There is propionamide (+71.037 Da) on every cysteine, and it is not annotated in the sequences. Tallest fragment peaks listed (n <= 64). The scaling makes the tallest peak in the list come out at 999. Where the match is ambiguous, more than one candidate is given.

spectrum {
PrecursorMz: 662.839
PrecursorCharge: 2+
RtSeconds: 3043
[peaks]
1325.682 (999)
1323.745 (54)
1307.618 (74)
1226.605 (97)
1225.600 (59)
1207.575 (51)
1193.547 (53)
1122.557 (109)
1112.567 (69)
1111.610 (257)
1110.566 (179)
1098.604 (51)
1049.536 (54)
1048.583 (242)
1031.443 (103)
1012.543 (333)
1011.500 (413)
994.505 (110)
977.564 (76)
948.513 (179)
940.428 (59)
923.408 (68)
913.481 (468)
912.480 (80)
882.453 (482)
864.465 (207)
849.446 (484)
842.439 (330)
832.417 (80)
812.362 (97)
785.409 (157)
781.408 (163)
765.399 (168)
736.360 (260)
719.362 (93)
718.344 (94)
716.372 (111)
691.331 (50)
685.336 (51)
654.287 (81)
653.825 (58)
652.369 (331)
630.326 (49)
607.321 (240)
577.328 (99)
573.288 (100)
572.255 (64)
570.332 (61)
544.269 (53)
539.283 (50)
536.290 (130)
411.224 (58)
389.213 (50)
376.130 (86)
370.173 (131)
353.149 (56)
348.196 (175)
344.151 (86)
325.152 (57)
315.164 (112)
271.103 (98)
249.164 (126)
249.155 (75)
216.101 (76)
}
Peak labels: 882.453 y7, 1011.500 y8, 652.369 y5, 1110.566 y9, 781.408 y6, 1225.600 y10, 653.825 p-H2O++, 411.224 y3, 544.269 b5, 1207.575 y10-H2O, 539.283 y4
Top candidate: VDVETELQTYK, 99%
PTMs: none | Calculated mass: 1323.6558 Da | Cleavages seen: 8 of 10 | Measured neutral mass: 1323.663 Da | Residues the ladder does not order: T9-K11

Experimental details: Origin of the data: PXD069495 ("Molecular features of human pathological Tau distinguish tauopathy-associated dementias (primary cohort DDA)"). Sample origin: Homo sapiens. Proteins were subjected to digestion with trypsin. MS used: timsTOF Pro.